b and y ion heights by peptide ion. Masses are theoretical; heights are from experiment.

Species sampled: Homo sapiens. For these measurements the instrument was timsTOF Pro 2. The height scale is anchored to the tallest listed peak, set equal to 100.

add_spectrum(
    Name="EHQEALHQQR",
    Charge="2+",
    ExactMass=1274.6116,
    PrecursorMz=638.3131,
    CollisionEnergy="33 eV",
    ms2={267.109: (58, "b2"), 395.167: (23, "b3"), 431.236: (34, "y3"), 524.210: (28, "b4"), 568.295: (62, "y4"), 595.247: (10, "b5"), 681.379: (39, "y5"), 708.331: (10, "b6"), 752.416: (100, "y6"), 845.390: (42, "b7"), 881.459: (65, "y7"), 1009.517: (65, "y8"), 1101.507: (26, "b9")}
)

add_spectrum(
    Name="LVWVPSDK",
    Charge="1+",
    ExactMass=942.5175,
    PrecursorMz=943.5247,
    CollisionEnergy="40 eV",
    ms2={262.140: (13, "y2"), 399.239: (35, "b3"), 446.225: (100, "y4"), 498.307: (44, "b4"), 545.293: (24, "y5"), 595.360: (17, "b5"), 731.372: (31, "y6")}
)

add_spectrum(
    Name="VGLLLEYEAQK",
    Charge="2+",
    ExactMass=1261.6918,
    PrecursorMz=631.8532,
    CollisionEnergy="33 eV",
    ms2={270.181: (14, "b3"), 346.208: (100, "y3"), 475.251: (72, "y4"), 638.314: (99, "y5"), 767.357: (38, "y6"), 880.441: (58, "y7"), 993.525: (15, "y8"), 1106.609: (56, "y9"), 1163.631: (62, "y10")}
)

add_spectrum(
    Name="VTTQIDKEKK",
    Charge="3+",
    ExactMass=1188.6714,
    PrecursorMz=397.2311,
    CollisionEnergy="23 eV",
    ms2={275.208: (61, "y2"), 444.761: (54, "y7^2+"), 495.285: (38, "y8^2+"), 532.345: (64, "y4"), 545.809: (100, "y9^2+"), 647.372: (58, "y5"), 760.456: (58, "y6"), 888.515: (15, "y7")}
)